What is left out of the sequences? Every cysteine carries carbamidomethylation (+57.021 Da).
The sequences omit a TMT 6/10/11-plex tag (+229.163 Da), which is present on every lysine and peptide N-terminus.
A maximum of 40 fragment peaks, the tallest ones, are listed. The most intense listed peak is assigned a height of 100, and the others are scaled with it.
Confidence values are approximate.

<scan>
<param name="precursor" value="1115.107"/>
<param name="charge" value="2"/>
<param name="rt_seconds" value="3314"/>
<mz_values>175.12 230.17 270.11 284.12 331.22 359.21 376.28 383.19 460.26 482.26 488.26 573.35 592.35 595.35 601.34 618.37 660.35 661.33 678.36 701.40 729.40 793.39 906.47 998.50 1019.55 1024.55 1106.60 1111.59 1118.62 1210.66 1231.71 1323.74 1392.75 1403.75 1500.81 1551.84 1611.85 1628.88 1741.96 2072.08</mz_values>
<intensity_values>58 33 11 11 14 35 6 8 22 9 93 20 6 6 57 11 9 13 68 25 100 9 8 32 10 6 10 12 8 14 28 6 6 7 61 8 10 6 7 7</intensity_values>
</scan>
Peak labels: y1 at 175.12; whole tag at 230.17; internal PGD at 270.11; a1 at 331.22; b1 at 359.21; internal PGDI at 383.19; a2 at 460.26; internal PGDIV at 482.26; b2 at 488.26; a3 at 573.35; internal PGDIVI at 595.35; b3 at 601.34; y5-18 at 660.35; y5-17 at 661.33; y5 at 678.36; a4 at 701.40; b4 at 729.40; y6 at 793.39; y7 at 906.47; b7 at 998.50; y8 at 1019.55; prec-17(2+) at 1106.60; b8 at 1111.59; y9 at 1118.62; b9 at 1210.66; y10 at 1231.71; b10 at 1323.74; y12 at 1403.75; y13 at 1500.81; b12 at 1551.84; y14-17 at 1611.85; y14 at 1628.88; y15 at 1741.96
Peptide: EEIQPGDIVIIDQFIDR [confident]
Modified residues: only the fixed ones
Chemical formula: C97[13C]4H162N23[15N]O32
Calculated mass: 2228.1892 Da
Explained intensity: 94%
Backbone bonds with an ion: 12 of 16
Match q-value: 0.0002
Precursor neutral mass: 2228.199 Da

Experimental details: Material from Homo sapiens was analysed. enzyme=trypsin. Peptides were fragmented with HCD and the spectra were recorded on Q Exactive.